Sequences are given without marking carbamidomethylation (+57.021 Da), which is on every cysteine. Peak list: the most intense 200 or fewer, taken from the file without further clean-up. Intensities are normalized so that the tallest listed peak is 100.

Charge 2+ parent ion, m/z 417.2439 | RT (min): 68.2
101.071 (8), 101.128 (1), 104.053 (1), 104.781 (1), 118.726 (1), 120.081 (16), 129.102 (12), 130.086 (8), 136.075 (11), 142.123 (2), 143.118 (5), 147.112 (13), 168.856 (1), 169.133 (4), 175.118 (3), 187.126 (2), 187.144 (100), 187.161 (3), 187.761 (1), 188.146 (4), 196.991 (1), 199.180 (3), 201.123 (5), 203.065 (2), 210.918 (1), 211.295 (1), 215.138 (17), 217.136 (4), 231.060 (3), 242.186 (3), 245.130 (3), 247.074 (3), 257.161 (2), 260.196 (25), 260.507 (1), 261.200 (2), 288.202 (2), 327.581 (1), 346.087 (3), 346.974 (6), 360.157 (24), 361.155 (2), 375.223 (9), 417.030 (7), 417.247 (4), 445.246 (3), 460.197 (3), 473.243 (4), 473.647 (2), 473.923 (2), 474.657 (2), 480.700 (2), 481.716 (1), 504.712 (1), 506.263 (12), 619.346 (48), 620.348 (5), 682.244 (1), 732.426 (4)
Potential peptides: {"TLLMDLK": "confident"}
Precursor mass error: +0.5 ppm; Explained intensity: 72%; Residues whose order the peaks leave open: none
Ion assignments: 147.112 y1, 260.196 y2, 375.223 y3, 506.263 y4, 619.346 y5, 732.426 y6, 215.138 b2, 129.102 y1-H2O, 130.086 y1-NH3, 242.186 y2-H2O, 187.144 a2, 217.136 int. LM-CO, 245.130 int. LM, 247.074 int. MD, 360.157 int. LMD, 473.243 int. LLMD, 104.053 M immonium, 188.146 a2 13C, 261.200 y2 13C, 620.348 y5 13C

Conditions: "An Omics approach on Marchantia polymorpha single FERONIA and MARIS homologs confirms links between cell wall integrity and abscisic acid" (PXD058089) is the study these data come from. The biological material was derived from Marchantia polymorpha. Recorded for this sample: run type: fraction series; material: thallus with rhizoids; pooled conditions: Tak-1, Tak-2, Mpfer-1, Mpmri-1; extract: strong cation exchange fractionation; fraction: SCX fraction 5. Digestion enzyme: trypsin. Note that the data were acquired on Q Exactive Plus with HCD fragmentation.